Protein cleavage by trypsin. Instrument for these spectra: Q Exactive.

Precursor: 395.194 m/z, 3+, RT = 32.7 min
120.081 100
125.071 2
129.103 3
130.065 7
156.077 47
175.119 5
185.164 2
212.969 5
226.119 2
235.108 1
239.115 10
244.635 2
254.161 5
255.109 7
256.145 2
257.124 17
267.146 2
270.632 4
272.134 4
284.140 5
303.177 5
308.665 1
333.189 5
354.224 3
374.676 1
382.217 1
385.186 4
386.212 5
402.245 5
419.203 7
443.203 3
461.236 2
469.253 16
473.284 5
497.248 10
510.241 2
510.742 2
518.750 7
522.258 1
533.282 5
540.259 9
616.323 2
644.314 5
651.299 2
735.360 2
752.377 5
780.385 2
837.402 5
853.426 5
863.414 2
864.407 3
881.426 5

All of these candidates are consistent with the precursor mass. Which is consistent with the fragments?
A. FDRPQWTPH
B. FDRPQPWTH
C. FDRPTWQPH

The answer is B.

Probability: 0.99
Fragment annotation: 120.081 -> Imm-F; 156.077 -> y_1; 226.119 -> int. PQ; 235.108 -> a_2; 239.115 -> y_2-H2O; 254.161 -> int. RP; 256.145 -> int. PW-CO; 257.124 -> y_2; 270.632 -> y_4 2+; 272.134 -> int. DR; 284.140 -> int. PW; 374.676 -> y_6-NH3 2+; 382.217 -> int. RPQ; 385.186 -> int. PWT; 419.203 -> b_3; 443.203 -> y_3; 461.236 -> y_7 2+; 497.248 -> int. DRPQ; 510.241 -> y_8-NH3 2+; 518.750 -> y_8 2+; 540.259 -> y_4; 616.323 -> a_5; 644.314 -> b_5